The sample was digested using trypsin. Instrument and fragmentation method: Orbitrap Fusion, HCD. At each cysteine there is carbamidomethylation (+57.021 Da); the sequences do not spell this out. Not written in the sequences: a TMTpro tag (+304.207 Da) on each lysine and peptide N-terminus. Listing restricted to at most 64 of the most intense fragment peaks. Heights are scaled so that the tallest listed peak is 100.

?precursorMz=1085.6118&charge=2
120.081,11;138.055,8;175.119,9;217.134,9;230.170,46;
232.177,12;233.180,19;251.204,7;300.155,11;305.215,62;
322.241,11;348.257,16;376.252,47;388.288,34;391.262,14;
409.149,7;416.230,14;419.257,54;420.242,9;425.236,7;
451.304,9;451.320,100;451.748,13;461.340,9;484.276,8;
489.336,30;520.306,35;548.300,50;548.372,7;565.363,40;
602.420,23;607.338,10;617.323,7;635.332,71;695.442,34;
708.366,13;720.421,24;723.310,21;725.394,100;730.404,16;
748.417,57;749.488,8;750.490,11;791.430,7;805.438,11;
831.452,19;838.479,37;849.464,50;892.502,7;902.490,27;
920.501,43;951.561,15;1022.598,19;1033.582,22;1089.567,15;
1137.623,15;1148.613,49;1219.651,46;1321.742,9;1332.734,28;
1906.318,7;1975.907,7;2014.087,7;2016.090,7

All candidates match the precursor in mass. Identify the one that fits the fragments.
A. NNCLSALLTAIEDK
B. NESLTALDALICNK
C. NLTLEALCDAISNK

Answer: B

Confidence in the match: very strong, 99%
Labelled peaks: {"300.155": "internal ALD", "305.215": "whole tag", "391.262": "a1", "419.257": "b1", "451.320": "y1", "520.306": "a2", "548.300": "b2", "565.363": "y2", "607.338": "a3", "617.323": "b3-18", "635.332": "b3", "708.366": "y3-17", "720.421": "a4", "725.394": "y3", "730.404": "b4-18", "748.417": "b4", "831.452": "b5-18", "838.479": "y4", "849.464": "b5", "892.502": "a6", "902.490": "b6-18", "920.501": "b6", "951.561": "y5", "1022.598": "y6", "1033.582": "b7", "1137.623": "y7", "1148.613": "b8", "1219.651": "b9", "1321.742": "y9", "1332.734": "b10"}